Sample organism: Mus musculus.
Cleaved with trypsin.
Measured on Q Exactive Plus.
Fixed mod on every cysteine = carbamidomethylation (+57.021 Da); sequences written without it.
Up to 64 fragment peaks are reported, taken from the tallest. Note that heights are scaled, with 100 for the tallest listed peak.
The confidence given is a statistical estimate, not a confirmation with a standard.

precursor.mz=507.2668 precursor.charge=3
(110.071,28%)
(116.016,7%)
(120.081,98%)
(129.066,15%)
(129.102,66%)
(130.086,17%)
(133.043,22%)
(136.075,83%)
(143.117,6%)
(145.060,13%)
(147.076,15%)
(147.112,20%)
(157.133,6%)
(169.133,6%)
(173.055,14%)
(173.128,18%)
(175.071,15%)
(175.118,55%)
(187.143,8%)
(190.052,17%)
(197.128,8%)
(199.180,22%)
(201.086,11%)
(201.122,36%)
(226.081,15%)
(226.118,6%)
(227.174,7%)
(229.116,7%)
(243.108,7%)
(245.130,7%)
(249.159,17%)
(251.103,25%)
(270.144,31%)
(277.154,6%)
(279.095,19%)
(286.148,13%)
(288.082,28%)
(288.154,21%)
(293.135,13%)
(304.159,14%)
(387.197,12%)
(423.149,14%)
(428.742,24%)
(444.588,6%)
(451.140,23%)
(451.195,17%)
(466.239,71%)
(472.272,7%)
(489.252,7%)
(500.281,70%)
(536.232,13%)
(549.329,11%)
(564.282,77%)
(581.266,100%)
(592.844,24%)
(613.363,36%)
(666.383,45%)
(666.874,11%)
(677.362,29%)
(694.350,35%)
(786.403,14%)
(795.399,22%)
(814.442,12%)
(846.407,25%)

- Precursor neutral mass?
  Take the m/z, subtract 1.00728, multiply what remains by 3, and you get 1518.779 Da.

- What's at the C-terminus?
  Arginine, R.

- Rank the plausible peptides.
  SSLLAENQILM[Oxidation]ER [99%]

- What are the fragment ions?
  175.118 (y1+), 304.159 (y2+), 451.195 (y3+), 564.282 (y4+), 677.362 (y5+), 175.071 (b2+), 288.154 (b3+), 472.272 (b5+), 286.148 (y2-H2O+), 387.197 (y3-CH4SO+), 500.281 (y4-CH4SO+), 613.363 (y5-CH4SO+), 270.144 (b3-H2O+), 147.076 (a2+)

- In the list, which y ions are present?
  y1, y2, y3, y4 and y5.